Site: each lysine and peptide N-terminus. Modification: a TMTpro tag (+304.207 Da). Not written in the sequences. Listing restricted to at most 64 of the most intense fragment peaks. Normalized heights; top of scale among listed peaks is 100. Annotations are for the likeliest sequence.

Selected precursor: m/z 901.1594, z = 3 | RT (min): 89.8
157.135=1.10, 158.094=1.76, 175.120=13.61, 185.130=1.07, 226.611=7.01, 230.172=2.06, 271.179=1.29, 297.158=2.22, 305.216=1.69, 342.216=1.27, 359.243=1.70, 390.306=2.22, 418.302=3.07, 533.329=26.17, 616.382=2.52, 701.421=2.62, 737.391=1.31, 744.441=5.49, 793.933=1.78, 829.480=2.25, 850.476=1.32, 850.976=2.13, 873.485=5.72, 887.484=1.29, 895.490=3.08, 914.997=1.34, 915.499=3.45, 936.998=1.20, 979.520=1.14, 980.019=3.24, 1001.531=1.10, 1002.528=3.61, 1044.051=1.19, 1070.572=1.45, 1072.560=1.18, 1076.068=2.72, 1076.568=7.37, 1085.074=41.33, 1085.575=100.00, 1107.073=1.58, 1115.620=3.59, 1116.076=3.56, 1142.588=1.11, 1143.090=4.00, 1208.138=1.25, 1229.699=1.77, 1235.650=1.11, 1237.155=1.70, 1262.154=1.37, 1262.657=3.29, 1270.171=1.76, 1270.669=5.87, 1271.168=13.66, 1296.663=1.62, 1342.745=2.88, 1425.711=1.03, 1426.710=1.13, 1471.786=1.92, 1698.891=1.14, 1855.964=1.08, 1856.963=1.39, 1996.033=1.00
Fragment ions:
| m/z | ion |
|---|---|
| 175.120 | y1 |
| 359.243 | y3 |
| 616.382 | y6 |
| 744.441 | y7 |
| 873.485 | y8 |
| 1002.528 | y9 |
| 1115.620 | y10 |
| 1342.745 | y12 |
| 1471.786 | y13 |
| 936.998 | y17++ |
| 1085.074 | y20++ |
| 1142.588 | y21++ |
| 418.302 | b1 |
| 533.329 | b2 |
| 701.421 | b4 |
| 829.480 | b5 |
| 737.391 | b11++ |
| 793.933 | b12++ |
| 850.476 | b13++ |
| 914.997 | b14++ |
| 979.520 | b15++ |
| 158.094 | y1-NH3 |
| 271.179 | y2-NH3 |
| 342.216 | y3-NH3 |
| 1855.964 | y17-NH3 |
| 1076.068 | y20-H2O++ |
| 1076.568 | y20-NH3++ |
| 390.306 | a1 |
| 895.490 | parent-NH3+++ |
| 157.135 | internal IA-CO |
| 185.130 | internal IA |
| 297.158 | internal PAQ |
| 305.216 | intact tag |
| 850.976 | b13++ 13C |
| 1085.575 | y20++ 13C |
| 1856.963 | y17-NH3 13C |
Likeliest peptide: LDPAQSASRENLLEEQGSIALR - 99%
Modified residues: only the fixed ones
Monoisotopic mass: 2700.4367 Da
Matched intensity: 79%
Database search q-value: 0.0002

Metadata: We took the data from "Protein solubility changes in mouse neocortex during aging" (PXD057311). Sample origin: Mus musculus. Recorded for this sample: run type: fraction series; material: neocortex; fraction: basic pH fraction 54. Enzyme used for proteolysis: trypsin. The spectra come from Orbitrap Exploris 480, and fragmentation was by HCD.